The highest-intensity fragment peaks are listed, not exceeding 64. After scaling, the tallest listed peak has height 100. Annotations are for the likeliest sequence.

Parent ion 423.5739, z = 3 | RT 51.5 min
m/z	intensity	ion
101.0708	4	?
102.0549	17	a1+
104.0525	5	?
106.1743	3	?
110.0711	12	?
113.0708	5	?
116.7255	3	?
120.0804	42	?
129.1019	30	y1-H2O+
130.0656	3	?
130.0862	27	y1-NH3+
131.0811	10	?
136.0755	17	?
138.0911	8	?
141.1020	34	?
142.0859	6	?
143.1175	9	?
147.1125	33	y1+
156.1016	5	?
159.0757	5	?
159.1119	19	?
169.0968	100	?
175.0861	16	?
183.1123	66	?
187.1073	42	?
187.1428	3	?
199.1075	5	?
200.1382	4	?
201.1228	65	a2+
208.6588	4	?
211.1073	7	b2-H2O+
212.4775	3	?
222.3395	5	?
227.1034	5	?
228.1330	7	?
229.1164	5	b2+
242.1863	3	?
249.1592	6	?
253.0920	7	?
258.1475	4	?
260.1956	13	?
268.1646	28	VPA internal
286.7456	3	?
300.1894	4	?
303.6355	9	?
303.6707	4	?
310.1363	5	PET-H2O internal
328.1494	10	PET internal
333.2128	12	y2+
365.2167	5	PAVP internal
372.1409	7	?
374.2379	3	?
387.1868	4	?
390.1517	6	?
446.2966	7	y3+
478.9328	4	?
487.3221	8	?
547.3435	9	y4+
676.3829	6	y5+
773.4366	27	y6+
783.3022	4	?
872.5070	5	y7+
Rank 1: EVPAVPETLK[+58.0055]K
How sure: more likely than not
Runners-up: none close
Measured neutral mass: 1267.700 Da

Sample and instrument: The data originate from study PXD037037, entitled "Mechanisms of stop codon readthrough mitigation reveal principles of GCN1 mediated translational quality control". Species listed for the study: Caenorhabditis elegans and Homo sapiens. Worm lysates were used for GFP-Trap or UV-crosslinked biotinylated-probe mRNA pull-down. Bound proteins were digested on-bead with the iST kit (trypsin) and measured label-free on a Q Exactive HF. Enzyme used for proteolysis: trypsin. Measured on Q Exactive HF (HCD).